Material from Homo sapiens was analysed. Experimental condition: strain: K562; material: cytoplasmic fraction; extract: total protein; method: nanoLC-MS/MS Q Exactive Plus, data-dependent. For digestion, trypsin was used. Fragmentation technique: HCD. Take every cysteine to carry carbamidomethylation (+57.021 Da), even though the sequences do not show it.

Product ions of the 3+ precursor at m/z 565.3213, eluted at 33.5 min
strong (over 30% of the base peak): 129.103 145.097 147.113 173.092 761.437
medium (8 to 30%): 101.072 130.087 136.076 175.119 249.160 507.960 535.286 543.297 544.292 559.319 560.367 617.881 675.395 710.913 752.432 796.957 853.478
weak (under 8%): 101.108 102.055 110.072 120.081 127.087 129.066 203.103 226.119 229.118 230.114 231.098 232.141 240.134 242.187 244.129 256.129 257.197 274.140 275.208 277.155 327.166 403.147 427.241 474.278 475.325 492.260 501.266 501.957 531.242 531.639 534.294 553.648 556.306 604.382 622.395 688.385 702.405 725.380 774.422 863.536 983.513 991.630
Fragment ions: [(147.113, "y1 +K"), (275.208, "y2 +K"), (475.325, "y4 +SL"), (622.395, "y5 +F"), (863.536, "y7 +LQ"), (991.630, "y8 +K"), (560.367, "y9²⁺ +K"), (617.881, "y10²⁺ +D"), (675.395, "y11²⁺ +D"), (710.913, "y12²⁺ +A"), (474.278, "y12³⁺"), (761.437, "y13²⁺ +T"), (507.960, "y13³⁺"), (796.957, "y14²⁺ +A"), (531.639, "y14³⁺"), (173.092, "b2 +TA"), (274.140, "b3 +T"), (774.422, "b14²⁺"), (129.103, "y1-H2O"), (130.087, "y1-NH3"), (257.197, "y2-H2O"), (604.382, "y5-H2O"), (702.405, "y12-NH3²⁺"), (752.432, "y13-H2O²⁺"), (256.129, "b3-H2O"), (327.166, "b4-H2O"), (145.097, "a2"), (559.319, "precursor-H2O³⁺"), (242.187, "internal KL"), (244.129, "internal DK"), (403.147, "internal TADD"), (101.072, "immonium Q"), (101.108, "immonium K"), (120.081, "immonium F")]
Candidate: TATADDKKLQFSLKK - 99%
Mods: none
Chemical formula: C75H128N20O24
Calculated mass: 1692.9410 Da
Error: +0.6 ppm
Cleavages seen: 12 of 14
Organism: Homo sapiens
Neutral mass: 1692.942 Da
Order taken from the database: L9-Q10, S12-L13